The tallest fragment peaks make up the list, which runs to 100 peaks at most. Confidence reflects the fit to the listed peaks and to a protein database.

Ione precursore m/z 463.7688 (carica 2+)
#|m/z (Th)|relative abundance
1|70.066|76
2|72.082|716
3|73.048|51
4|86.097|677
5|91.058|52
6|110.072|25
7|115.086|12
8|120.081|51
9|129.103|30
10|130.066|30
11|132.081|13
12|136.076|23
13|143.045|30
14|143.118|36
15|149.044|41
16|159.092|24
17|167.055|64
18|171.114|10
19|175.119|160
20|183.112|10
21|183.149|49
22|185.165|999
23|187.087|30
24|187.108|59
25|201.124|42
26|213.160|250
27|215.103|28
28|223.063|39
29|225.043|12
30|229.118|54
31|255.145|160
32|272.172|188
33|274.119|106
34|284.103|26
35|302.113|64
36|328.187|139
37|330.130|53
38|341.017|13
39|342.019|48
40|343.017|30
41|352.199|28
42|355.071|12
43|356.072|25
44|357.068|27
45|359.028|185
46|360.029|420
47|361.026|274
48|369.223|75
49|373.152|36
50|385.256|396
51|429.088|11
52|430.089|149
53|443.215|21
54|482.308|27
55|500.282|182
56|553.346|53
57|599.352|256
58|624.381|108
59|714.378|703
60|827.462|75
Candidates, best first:
* VLDVDIPR, 0.99
Elemental formula: C41H71N11O13; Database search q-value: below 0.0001; Protein match: Transcriptional accessory protein (FRAAL0492, Q0RTD4); Location: 716-723; Precursor neutral mass: 925.523 Da
What each peak is:
| m/z | ion |
|---|---|
| 70.066 | imm(P) |
| 72.082 | imm(V) |
| 86.097 | imm(L/I) |
| 175.119 | y1+ |
| 185.165 | a2+ |
| 187.108 | internal DV-CO |
| 201.124 | internal LD-CO |
| 213.160 | b2+ |
| 215.103 | internal DV |
| 229.118 | internal LD |
| 255.145 | y2-NH3+ |
| 272.172 | y2+ |
| 328.187 | b3+ |
| 330.130 | internal DVD |
| 385.256 | y3+ |
| 443.215 | internal LDVD |
| 500.282 | y4+ |
| 599.352 | y5+ |
| 714.378 | y6+ |
| 827.462 | y7+ |

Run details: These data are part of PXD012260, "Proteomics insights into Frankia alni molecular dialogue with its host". Sample species: Frankia alni ACN14a. Conditions of this sample: strain: ACN14a. Proteins were subjected to digestion with trypsin. Measured on Q Exactive.